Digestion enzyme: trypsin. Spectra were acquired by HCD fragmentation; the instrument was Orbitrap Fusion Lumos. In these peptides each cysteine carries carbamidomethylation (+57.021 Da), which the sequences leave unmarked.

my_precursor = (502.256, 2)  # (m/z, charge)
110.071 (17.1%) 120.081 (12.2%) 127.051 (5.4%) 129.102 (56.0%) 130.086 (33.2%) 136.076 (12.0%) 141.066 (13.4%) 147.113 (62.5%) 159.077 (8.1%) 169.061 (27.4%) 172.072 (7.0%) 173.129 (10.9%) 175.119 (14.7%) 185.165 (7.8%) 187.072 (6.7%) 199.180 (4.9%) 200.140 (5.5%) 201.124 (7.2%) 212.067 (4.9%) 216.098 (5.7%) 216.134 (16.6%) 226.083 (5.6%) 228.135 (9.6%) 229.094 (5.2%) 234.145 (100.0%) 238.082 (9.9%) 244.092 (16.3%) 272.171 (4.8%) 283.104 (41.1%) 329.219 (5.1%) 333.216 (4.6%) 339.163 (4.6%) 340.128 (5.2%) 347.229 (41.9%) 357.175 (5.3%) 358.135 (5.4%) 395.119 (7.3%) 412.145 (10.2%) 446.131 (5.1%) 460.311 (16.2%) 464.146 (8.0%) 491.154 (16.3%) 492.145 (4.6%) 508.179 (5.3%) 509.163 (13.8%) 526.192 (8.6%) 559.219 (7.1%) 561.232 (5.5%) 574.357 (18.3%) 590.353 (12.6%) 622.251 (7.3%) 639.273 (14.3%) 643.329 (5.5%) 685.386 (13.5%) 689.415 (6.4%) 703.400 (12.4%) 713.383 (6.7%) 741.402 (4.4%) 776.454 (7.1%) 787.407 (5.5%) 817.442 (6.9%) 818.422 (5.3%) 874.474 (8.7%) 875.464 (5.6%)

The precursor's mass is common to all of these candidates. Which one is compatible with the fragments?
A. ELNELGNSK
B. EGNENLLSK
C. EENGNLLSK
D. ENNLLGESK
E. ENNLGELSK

EGNENLLSK, labeled B. Matched b and y ions stand at 4 for A, 8 for B, 6 for C, 5 for D and 6 for E.

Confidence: 99%
Ion assignments: y1 at 147.11, y2 at 234.15, y3 at 347.23, y4 at 460.31, y5 at 574.36, y6 at 703.40, y7 at 817.44, b2 at 187.07, y1-H2O at 129.10, y1-NH3 at 130.09, y2-H2O at 216.13, y3-H2O at 329.22, y6-H2O at 685.39, b2-H2O at 169.06, b3-H2O at 283.10, b4-H2O at 412.15, b5-H2O at 526.19, b6-H2O at 639.27, a2 at 159.08, int GN at 172.07, int LS-CO at 173.13, int NL-CO at 200.14, int LS at 201.12, int NE-CO at 216.10, int NE-H2O at 226.08, int NL at 228.14, int NE at 244.09, int NEN-H2O at 340.13, int ENL at 357.18, int NEN at 358.14